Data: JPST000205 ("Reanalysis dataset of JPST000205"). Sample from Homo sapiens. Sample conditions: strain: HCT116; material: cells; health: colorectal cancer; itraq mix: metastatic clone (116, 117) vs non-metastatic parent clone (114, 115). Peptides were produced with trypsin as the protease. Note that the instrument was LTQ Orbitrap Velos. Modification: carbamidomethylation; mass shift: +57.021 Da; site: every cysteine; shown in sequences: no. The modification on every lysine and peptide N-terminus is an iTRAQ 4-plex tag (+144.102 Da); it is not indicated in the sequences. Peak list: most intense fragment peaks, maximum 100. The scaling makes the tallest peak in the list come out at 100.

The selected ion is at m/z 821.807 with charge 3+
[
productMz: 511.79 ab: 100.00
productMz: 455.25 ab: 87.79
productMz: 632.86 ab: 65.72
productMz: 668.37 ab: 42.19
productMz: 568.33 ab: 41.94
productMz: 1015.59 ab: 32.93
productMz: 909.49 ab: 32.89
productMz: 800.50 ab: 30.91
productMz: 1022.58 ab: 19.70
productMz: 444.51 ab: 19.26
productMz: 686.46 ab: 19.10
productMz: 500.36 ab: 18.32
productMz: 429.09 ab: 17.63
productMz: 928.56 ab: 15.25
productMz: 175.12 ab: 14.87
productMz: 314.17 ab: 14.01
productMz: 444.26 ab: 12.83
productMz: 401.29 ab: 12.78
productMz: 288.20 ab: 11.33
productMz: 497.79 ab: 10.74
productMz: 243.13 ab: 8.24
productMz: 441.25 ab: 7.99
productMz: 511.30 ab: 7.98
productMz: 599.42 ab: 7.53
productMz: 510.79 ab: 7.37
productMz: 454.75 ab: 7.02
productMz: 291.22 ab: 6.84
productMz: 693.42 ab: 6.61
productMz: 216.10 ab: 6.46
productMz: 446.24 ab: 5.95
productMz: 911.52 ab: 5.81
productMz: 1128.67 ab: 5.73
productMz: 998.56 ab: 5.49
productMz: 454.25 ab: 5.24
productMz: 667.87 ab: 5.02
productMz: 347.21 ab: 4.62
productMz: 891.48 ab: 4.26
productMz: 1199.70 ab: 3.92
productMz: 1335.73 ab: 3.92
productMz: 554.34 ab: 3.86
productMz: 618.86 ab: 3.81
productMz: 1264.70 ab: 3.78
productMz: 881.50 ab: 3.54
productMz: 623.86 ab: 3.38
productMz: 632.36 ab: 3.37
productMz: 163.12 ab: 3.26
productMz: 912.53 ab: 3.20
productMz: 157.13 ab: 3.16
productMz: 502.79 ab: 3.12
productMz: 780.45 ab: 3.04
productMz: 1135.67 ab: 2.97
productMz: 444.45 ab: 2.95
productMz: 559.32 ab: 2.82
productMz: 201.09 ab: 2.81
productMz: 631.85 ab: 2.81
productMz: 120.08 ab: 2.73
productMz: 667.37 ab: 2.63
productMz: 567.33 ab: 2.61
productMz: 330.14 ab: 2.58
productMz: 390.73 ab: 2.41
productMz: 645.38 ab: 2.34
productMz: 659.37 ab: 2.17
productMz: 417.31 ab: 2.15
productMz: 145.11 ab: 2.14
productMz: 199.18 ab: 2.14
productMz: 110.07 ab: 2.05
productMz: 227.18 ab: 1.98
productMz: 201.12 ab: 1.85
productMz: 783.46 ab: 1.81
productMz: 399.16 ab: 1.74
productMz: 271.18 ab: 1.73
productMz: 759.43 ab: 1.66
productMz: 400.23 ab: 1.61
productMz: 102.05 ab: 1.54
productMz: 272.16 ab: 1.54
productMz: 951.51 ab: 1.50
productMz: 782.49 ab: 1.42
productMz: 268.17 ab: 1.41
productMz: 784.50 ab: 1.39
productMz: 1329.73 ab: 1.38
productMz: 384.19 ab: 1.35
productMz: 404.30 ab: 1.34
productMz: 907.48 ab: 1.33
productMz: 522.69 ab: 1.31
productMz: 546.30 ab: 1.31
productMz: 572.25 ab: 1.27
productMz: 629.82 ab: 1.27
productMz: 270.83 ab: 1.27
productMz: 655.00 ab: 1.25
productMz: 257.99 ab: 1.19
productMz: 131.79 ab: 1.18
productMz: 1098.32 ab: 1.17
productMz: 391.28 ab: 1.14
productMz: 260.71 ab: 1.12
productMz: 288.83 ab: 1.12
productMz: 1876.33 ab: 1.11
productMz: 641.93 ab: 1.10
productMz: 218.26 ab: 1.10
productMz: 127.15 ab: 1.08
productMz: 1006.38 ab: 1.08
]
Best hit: KFESEILEAISQNSVVIIR (confidence 99%)
Modifications: only the fixed ones
Calculated monoisotopic mass: 2462.3988 Da
Backbone bonds with an ion: 16 of 18
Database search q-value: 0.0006
Source protein: ATP-dependent RNA helicase A (DHX9, Q08211)
Protein positions: 392-410
Organism: Homo sapiens
Measured neutral mass: 2462.399 Da
Annotation: 102.05 = immonium E; 120.08 = immonium F; 145.11 = tag ion; 175.12 = y1+; 199.18 = int(IL-CO); 201.09 = int(EA); 201.12 = int(IS); 216.10 = int(SQ); 227.18 = int(IL); 243.13 = int(EI); 271.18 = y2-NH3+; 272.16 = int(AIS); 288.20 = y2+; 314.17 = int(LEA); 330.14 = int(SQN); 347.21 = b3++; 390.73 = b4++; 401.29 = y3+; 446.24 = b5-H2O++; 455.25 = b5++; 500.36 = y4+; 502.79 = b6-H2O++; 511.79 = b6++; 559.32 = b7-H2O++; 568.33 = b7++; 599.42 = y5+; 623.86 = b8-H2O++; 632.86 = b8++; 659.37 = b9-H2O++; 668.37 = b9++; 686.46 = y6+; 693.42 = b3+; 759.43 = b11-H2O++; 780.45 = b4+; 782.49 = y7-H2O+; 800.50 = y7+; 881.50 = a5+; 891.48 = b5-H2O+; 909.49 = b5+; 928.56 = y8+; 998.56 = y9-NH3+; 1015.59 = y9+; 1022.58 = b6+; 1128.67 = y10+; 1135.67 = b7+; 1199.70 = y11+; 1264.70 = b8+; 1335.73 = b9+